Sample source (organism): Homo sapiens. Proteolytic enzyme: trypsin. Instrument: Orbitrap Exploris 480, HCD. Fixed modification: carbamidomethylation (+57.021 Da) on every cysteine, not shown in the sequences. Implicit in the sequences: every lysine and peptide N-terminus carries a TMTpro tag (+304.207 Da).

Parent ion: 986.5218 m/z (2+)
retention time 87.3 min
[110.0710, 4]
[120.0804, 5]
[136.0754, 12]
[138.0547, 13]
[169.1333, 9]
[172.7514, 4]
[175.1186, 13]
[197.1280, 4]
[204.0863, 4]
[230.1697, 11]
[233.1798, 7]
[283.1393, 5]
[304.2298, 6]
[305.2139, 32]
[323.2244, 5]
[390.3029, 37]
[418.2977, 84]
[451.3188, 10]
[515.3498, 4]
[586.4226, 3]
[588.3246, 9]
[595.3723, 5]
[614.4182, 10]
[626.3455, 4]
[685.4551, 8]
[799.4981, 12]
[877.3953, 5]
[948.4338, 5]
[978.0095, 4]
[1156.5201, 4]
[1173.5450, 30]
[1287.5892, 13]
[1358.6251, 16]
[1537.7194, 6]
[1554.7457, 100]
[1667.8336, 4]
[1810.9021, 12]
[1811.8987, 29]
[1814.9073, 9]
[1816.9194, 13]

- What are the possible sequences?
  * LPVANPQACENWLR (prob. 99%)

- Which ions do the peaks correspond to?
  169.13 [int PV-CO], 175.12 [y_1], 197.13 [int PV], 283.14 [int ANP], 305.21 [intact tag], 390.30 [a_1], 418.30 [b_1], 515.35 [b_2], 586.42 [a_3], 588.32 [y_4], 614.42 [b_3], 685.46 [b_4], 799.50 [b_5], 877.40 [y_6], 948.43 [y_7], 978.01 [p-NH3^2], 1156.52 [y_9-NH3], 1173.55 [y_9], 1287.59 [y_10], 1358.63 [y_11], 1537.72 [y_13-NH3], 1554.75 [y_13]